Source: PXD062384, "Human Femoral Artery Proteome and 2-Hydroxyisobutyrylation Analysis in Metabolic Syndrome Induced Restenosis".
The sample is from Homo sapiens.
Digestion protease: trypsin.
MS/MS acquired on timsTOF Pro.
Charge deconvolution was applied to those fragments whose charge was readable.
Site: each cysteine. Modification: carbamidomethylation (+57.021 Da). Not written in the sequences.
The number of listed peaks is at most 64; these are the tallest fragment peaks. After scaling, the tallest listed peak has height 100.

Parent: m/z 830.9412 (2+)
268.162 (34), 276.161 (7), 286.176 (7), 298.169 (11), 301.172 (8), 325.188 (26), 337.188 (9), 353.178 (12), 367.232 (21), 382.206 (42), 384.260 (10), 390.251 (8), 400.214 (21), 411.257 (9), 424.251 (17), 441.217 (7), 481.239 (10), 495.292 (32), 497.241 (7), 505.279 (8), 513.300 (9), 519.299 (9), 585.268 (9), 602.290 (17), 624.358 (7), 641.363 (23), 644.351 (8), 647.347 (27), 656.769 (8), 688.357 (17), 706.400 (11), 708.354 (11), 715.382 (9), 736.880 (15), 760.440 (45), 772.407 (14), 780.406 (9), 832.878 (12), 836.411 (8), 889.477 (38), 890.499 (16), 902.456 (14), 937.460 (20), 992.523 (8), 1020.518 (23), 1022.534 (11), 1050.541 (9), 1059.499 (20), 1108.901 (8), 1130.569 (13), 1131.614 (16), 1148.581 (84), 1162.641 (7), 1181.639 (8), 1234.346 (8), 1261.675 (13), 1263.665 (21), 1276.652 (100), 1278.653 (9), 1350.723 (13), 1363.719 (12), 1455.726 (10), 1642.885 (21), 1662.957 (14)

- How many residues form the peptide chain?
  Peptide length = 14 residues.

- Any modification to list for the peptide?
  No, none to report.

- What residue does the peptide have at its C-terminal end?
  K, lysine.

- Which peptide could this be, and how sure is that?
  1) AVQTLQMELQQIMK 99%

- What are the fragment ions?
  519.299,y4
647.347,y5
760.440,y6
889.477,y7
1020.518,y8
1148.581,y9
1261.675,y10
400.214,b4
513.300,b5
641.363,b6
772.407,b7
1130.569,y9-H2O
736.880,y12-H2O^2
382.206,b4-H2O
495.292,b5-H2O

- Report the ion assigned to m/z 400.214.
  m/z: 400.214 | Ion: b4 | Description: the first 4 residues (AVQT), charge 1+